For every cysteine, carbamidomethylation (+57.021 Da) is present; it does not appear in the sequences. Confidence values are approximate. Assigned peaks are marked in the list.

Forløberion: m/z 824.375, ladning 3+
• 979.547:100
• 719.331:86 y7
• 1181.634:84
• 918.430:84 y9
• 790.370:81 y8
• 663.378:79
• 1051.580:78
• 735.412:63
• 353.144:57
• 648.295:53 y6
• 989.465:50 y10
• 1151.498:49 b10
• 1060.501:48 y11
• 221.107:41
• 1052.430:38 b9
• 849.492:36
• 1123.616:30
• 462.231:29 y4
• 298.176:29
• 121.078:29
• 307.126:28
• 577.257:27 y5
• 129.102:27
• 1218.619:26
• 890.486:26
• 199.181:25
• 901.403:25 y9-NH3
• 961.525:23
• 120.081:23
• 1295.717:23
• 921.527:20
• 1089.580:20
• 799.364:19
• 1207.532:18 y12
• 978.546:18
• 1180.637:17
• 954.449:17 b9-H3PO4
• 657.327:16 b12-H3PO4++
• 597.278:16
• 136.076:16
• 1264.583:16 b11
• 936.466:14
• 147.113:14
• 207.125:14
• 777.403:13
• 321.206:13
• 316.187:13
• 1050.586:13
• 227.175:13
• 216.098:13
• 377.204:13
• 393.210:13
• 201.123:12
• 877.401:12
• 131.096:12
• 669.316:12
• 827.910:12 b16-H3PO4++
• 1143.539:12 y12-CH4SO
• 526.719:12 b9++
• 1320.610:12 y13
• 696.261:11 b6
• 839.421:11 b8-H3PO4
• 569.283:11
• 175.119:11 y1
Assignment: KIS(ph)DGDLQDVLM(ox)AAQAAADSAER, 99%
Chemical formula: C97H164N29O42PS
Calculated monoisotopic mass: 2470.1047 Da
Share of listed intensity explained: 38%

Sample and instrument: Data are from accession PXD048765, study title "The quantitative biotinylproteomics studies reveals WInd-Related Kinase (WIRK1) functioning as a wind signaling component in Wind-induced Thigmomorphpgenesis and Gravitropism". Source organism: Arabidopsis thaliana. Sample conditions: material: aerial parts; treatment: wind 4 m/s for 5 min; genotype: MKK2-TurboID transgenic. Instrument: Orbitrap Fusion Lumos.